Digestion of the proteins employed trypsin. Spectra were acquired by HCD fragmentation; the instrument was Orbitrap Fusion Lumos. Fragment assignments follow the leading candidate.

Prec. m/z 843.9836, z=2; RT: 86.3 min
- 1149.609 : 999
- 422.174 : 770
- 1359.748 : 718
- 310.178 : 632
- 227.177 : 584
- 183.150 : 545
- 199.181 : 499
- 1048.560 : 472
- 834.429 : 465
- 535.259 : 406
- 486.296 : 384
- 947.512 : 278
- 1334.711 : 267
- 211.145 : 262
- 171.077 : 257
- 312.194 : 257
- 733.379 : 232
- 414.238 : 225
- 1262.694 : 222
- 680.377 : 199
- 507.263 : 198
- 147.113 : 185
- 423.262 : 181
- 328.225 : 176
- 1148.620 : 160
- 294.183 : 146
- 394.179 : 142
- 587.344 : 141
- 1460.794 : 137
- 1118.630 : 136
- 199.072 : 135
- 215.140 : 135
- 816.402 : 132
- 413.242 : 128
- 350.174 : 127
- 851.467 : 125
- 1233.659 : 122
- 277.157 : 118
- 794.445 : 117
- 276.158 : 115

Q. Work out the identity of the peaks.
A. 147.113 -> y1 +K, 276.158 -> y2 +Q(deam), 733.379 -> y6, 834.429 -> y7 +T, 947.512 -> y8 +L, 1048.560 -> y9 +T, 1149.609 -> y10 +T, 1262.694 -> y11 +I, 1359.748 -> y12 +P, 680.377 -> y12(2+), 1460.794 -> y13 +T, 227.177 -> b2 +LL, 328.225 -> b3 +T, 199.181 -> a2, 183.150 -> PI-CO internal, 211.145 -> PI internal, 215.140 -> LT internal, 294.183 -> LTP-H2O internal, 312.194 -> LTP internal, 413.242 -> TPIT internal

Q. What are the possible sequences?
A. LLTPITTLTSEQIQ(deam)K
Probability correct: 98%